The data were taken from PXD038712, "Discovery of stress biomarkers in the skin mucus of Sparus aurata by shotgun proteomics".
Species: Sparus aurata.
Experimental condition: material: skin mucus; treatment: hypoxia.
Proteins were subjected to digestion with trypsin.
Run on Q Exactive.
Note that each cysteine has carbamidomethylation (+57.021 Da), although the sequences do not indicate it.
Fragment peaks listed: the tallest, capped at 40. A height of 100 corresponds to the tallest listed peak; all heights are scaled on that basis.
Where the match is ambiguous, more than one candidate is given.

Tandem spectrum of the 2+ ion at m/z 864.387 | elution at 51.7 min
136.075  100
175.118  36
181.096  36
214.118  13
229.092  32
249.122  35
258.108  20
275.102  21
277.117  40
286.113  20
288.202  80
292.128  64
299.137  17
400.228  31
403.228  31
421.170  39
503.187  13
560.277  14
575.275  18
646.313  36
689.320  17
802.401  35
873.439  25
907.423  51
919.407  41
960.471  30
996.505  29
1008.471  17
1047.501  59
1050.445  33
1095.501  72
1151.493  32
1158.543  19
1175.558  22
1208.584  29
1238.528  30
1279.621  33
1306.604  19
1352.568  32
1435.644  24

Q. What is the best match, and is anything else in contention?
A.
1. EFVNSTMTEEEQQR, 90%

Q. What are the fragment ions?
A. y1 175.118; a2 249.122; b2 277.117; y4 560.277; y5 689.320; y7 919.407; y8 1050.445; y9 1151.493; y10 1238.528; y11 1352.568
Another precursor seems to contribute: YQEMQSSAGVAGDDLR/2 at m/z 863.89, with y2 288.202; b2 292.128; y3 403.228; b3 421.170; y5 575.275; y6 646.313; y8 802.401; y9 873.439; y10 960.471; y11 1047.501; y12 1175.558; y13 1306.604; y14 1435.644